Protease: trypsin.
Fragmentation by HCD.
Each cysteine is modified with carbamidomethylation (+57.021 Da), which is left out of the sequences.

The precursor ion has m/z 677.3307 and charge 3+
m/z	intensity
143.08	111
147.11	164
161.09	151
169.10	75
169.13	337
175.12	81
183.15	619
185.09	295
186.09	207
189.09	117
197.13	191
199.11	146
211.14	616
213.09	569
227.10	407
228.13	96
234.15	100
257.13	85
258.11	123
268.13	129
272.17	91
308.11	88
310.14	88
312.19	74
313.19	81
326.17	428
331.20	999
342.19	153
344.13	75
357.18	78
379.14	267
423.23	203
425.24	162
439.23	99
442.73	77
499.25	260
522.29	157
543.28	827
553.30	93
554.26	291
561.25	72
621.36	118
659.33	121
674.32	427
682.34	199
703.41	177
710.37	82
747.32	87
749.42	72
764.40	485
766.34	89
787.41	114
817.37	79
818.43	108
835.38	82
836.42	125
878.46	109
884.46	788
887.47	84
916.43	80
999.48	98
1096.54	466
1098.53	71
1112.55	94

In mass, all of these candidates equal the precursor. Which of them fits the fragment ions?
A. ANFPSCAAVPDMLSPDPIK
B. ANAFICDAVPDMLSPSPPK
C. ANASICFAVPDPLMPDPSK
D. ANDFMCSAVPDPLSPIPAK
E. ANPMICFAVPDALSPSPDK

Final answer: C, ANASICFAVPDPLMPDPSK. Looking at matched b and y ions, we get 3 for A, 3 for B, 13 for C, 2 for D and 3 for E.

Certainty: confident
Annotated peaks: 331.20 -> y3, 543.28 -> y5, 884.46 -> y8, 1096.54 -> y10, 326.17 -> internal DPL, 674.32 -> y6, 554.26 -> internal PDPLM, 379.14 -> internal CFA, 186.09 -> b2, 423.23 -> internal PDPL, 147.11 -> y1, 342.19 -> internal PLM, 787.41 -> y7, 234.15 -> y2, 439.23 -> b5-H2O, 999.48 -> y9, 310.14 -> internal PDP, 747.32 -> b7-NH3, 257.13 -> b3, 835.38 -> b8, 313.19 -> y3-H2O, 916.43 -> b9-H2O, 817.37 -> b8-H2O, 442.73 -> y8++, 344.13 -> internal MPD